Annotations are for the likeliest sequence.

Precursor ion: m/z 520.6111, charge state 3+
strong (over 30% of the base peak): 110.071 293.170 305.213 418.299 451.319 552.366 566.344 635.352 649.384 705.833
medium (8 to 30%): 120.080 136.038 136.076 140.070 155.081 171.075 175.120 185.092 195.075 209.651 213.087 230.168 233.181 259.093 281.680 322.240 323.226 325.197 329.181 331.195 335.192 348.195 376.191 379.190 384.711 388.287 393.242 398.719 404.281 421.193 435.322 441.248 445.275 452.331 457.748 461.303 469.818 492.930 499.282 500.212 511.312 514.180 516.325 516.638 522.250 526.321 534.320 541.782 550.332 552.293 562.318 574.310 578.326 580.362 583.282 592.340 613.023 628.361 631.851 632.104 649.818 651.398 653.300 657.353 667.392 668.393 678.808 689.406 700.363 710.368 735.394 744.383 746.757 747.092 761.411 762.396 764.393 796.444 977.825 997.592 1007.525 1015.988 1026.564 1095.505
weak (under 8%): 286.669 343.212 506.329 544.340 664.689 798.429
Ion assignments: [(451.319, "y1"), (566.344, "y2"), (348.195, "y3++"), (796.444, "y4"), (398.719, "y4++"), (418.299, "b1"), (578.326, "b2"), (635.352, "b3"), (764.393, "b4"), (550.332, "a2"), (305.213, "cleaved tag")]
Matches: {"(+304.21)-LC(+57.02)GETEDK(+304.21)": "99%"}
Molecular formula: C53[13C]14H112N12[15N]4O23S
Calculated mass: 1558.8158 Da
Precursor error: -2.8 ppm
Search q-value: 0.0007
Protein's organism: Homo sapiens

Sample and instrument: This sample is of Homo sapiens origin. Experimental condition: run type: fraction series; material: spinal cord tissue; extract: high-pH reversed-phase peptide fraction; fraction: 60. Proteolysis: trypsin. The measurements used Orbitrap Astral as the mass spectrometer and HCD for fragmentation.